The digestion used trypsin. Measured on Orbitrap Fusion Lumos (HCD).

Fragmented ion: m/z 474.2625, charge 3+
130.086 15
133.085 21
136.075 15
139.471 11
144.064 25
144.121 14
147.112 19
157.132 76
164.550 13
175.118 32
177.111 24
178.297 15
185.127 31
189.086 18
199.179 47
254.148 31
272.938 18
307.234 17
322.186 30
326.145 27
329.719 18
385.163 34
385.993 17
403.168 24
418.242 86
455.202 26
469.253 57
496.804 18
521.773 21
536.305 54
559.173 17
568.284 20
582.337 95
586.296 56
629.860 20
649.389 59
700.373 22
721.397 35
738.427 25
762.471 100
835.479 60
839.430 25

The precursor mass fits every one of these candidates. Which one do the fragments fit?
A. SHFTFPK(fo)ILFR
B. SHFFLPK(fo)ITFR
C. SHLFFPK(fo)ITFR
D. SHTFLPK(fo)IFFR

D - SHTFLPK(fo)IFFR.

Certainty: 90%
Fragment annotation: y1 = 175.118, int. PK(fo) = 254.148, y2 = 322.186, b3 = 326.145, y6++ = 418.242, b4-H2O = 455.202, y3 = 469.253, b5-H2O = 568.284, y4 = 582.337, b5 = 586.296, y5-NH3 = 721.397, y5 = 738.427, y6 = 835.479, b7 = 839.430